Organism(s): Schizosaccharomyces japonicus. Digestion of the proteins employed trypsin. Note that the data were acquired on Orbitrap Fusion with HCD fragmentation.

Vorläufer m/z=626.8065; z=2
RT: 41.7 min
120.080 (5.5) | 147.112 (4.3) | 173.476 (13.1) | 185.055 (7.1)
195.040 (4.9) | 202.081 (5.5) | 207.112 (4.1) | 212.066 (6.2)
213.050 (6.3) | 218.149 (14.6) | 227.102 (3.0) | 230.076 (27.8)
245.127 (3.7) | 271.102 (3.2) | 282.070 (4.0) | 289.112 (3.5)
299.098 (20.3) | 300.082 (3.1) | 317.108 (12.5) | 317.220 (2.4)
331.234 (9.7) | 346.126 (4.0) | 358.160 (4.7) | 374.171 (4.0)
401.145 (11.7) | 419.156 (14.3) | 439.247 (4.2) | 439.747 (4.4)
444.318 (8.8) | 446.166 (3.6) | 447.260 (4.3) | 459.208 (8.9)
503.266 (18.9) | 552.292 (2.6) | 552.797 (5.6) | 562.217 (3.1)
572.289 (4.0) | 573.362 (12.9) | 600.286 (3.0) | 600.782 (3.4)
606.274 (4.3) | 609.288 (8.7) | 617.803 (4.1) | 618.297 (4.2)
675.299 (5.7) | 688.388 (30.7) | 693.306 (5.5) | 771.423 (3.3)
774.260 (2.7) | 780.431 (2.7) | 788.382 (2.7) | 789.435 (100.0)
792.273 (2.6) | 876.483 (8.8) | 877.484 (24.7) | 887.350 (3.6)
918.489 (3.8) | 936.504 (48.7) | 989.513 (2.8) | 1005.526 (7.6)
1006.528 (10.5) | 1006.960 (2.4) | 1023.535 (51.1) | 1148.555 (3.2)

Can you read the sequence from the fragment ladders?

The precursor at m/z 626.8065 with charge 2+ has a neutral mass of 1251.598 Da.

y ladder as read from the C-terminus, with water plus a proton (19.018) as the base:
y1 147.112: +128.094 = K
y2 218.149: +71.037 = A
y3 331.234: +113.085 = L/I
y4 444.318: +113.084 = L/I
y5 573.362: +129.044 = E
y6 688.388: +115.026 = D
y7 789.435: +101.047 = T
y8 936.504: +147.069 = F
y9 1023.535: +87.031 = S
Last y ion to whole peptide (MH+): 229.07 = a gap consistent with D + N

For the b series, read from the N-terminus and start from a proton (1.007):
b2 230.076: +229.069 = a gap consistent with D + N
b3 317.108: +87.032 = S

Combined: <gap 229.069>SFTDELLAK. These steps give only the mass of each gap. Mass does not tell L from I, so L stands for either.

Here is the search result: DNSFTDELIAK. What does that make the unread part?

229.069: DN, 229.070 by calculation
Peptide mass: 1251.598 Da (calculated).

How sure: 0.99
Fragment annotation:
mz,ion
120.080,Imm-F
147.112,y1
202.081,a2
212.066,b2-H2O
213.050,b2-NH3
218.149,y2
230.076,b2
289.112,a3
299.098,b3-H2O
300.082,b3-NH3
317.108,b3
331.234,y3
346.126,internal TDE
358.160,internal DEL
444.318,y4
446.166,b4-H2O
459.208,internal TDEL
503.266,y9-H2O 2+
573.362,y5
617.803,prec-H2O 2+
618.297,prec-NH3 2+
688.388,y6
771.423,y7-H2O
789.435,y7
792.273,b7-NH3
918.489,y8-H2O
936.504,y8
1005.526,y9-H2O
1023.535,y9